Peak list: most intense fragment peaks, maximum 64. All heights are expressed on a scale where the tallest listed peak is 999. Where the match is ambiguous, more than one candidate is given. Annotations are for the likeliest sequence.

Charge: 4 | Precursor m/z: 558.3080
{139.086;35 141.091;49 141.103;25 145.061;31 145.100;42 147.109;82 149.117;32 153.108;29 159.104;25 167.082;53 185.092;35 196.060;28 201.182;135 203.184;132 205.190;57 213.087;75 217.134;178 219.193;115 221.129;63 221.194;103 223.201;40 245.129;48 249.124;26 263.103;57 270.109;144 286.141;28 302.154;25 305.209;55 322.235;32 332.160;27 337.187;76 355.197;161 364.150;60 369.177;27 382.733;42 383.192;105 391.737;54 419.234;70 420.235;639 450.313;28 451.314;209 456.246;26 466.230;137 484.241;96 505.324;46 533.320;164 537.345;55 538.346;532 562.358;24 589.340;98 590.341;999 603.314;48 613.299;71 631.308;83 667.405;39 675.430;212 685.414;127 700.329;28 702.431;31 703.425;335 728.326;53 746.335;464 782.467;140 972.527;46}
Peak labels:
451.314	y1+ +K[iTRAQ8plex]
538.346	y2+ +S
685.414	y3+ +F
782.467	y4+ +P
391.737	y4++
420.235	b1+ +[iTRAQ8plex]-D
533.320	b2+ +I
590.341	b3+ +G
703.425	b4+ +L
972.527	b7+ +PN[Deamidated]G
667.405	y3-H2O+
382.733	y4-H2O++
505.324	a2+
675.430	a4+
185.092	PN[Deamidated]-CO internal
213.087	PN[Deamidated] internal
217.134	PF-CO internal
221.129	TF-CO internal
245.129	PF internal
249.124	TF internal
263.103	FD internal
270.109	PN[Deamidated]G internal
332.160	PFS internal
364.150	TFD internal
383.192	GLPN[Deamidated] internal
484.241	PN[Deamidated]GLT internal
631.308	PN[Deamidated]GLTF internal
305.209	tag ion
Match: [iTRAQ8plex]-DIGLPN[Deamidated]GLTFDPFSK[iTRAQ8plex]
Assignment confidence: probable, 95%
Elemental formula: C89[13C]14H160N22[15N]2O30
Calculated monoisotopic mass: 2229.2143 Da
Mass error: -5.1 ppm
Backbone bonds with an ion: 9 of 14
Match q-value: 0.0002
Neutral mass: 2229.203 Da

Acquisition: The sample is from Capra hircus. Sample details: strain: Anhui white goat; material: ovary; itraq mix: prepubertal and pubertal ovaries. Digestion of the proteins employed trypsin. Spectrometer: Q Exactive HF.